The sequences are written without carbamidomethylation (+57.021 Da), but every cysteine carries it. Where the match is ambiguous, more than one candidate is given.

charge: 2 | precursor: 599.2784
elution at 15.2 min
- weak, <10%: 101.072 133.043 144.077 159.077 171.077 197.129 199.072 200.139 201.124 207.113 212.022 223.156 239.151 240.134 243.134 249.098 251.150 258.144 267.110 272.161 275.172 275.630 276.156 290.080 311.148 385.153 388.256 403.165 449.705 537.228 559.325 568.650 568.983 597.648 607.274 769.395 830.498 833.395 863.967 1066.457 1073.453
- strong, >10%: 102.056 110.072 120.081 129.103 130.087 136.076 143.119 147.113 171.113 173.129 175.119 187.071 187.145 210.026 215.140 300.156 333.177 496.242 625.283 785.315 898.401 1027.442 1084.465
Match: IGELCEYGEK
Match probability: 0.99
Could also be: -
Chemical formula: C51H80N12O19S
Monoisotopic mass: 1196.5383 Da
Matched intensity: 68%
Cleavages seen: 9 of 9
Protein: Proliferation-associated protein 2g4, putative (PF3D7_1428300, Q8ILI2)
Residues: 41-50
Protein's organism: Plasmodium falciparum
Residues whose order the peaks leave open: none
Assigned peaks:
  102.056 immonium E
  129.103 y1-H2O
  130.087 y1-NH3
  133.043 immonium C(cam)
  136.076 immonium Y
  143.119 a2
  147.113 y1
  159.077 internal GE-CO
  171.113 b2
  187.071 internal GE
  215.140 internal EL-CO
  243.134 internal EL
  258.144 y2-H2O
  272.161 a3
  276.156 y2
  290.080 internal CE
  300.156 b3
  333.177 y3
  385.153 internal ELC-H2O
  403.165 internal ELC
  449.705 y7²⁺
  496.242 y4
  607.274 y5-H2O
  625.283 y5
  785.315 y6
  898.401 y7
  1027.442 y8
  1066.457 y9-H2O
  1084.465 y9

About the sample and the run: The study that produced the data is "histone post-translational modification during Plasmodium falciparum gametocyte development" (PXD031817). The sample analysed here came from Plasmodium falciparum 3D7. Cleaved with trypsin. The instrument was Q Exactive Plus.